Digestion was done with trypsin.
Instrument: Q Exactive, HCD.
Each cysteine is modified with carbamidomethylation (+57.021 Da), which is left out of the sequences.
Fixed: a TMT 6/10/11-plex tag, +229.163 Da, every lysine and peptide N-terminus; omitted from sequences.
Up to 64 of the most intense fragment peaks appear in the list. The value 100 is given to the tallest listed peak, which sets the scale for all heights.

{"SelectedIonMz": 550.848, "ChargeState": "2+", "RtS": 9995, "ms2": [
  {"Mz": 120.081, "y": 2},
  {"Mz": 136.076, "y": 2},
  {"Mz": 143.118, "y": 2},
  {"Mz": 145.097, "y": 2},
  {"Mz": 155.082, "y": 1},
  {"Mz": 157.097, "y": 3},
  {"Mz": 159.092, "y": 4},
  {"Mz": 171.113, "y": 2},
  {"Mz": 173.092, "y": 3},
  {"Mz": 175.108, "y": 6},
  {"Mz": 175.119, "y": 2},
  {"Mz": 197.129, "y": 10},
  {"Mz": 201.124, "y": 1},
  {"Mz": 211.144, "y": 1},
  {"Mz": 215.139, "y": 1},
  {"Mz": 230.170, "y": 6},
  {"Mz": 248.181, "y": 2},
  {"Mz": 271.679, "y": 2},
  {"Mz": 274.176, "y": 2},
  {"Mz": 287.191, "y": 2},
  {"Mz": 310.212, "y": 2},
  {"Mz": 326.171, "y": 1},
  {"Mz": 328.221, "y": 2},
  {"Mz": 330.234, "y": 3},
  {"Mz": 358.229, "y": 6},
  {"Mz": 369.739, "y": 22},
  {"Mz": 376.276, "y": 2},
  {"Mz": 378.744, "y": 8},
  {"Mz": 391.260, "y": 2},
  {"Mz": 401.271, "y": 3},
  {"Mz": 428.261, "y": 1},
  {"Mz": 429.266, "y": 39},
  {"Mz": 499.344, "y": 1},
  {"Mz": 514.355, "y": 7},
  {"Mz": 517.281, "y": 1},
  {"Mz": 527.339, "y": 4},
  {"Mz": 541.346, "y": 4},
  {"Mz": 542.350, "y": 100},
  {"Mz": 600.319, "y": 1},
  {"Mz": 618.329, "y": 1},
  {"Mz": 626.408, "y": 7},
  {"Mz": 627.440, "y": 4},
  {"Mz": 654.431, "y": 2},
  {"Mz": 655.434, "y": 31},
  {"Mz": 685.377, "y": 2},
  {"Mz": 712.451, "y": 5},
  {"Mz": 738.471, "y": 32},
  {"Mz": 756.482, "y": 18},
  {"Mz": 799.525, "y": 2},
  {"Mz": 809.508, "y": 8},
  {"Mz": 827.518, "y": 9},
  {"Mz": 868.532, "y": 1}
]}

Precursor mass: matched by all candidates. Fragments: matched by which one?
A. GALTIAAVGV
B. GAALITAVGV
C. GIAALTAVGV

Answer: B

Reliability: 0.99
Peak labels: internal-AV-28 = 143.118 | internal-TA-28 = 145.097 | internal-TA-18 = 155.082 | y2-18 = 157.097 | internal-AV = 171.113 | internal-TA = 173.092 | y2 = 175.108 | internal-IT-18 = 197.129 | internal-IT = 215.139 | whole tag = 230.170 | y3 = 274.176 | b1 = 287.191 | internal-LIT-18 = 310.212 | internal-LIT = 328.221 | a2 = 330.234 | b2 = 358.229 | a3 = 401.271 | b3 = 429.266 | a4 = 514.355 | b4 = 542.350 | a5 = 627.440 | b5 = 655.434 | b6-18 = 738.471 | b6 = 756.482 | a7 = 799.525 | b7-18 = 809.508 | b7 = 827.518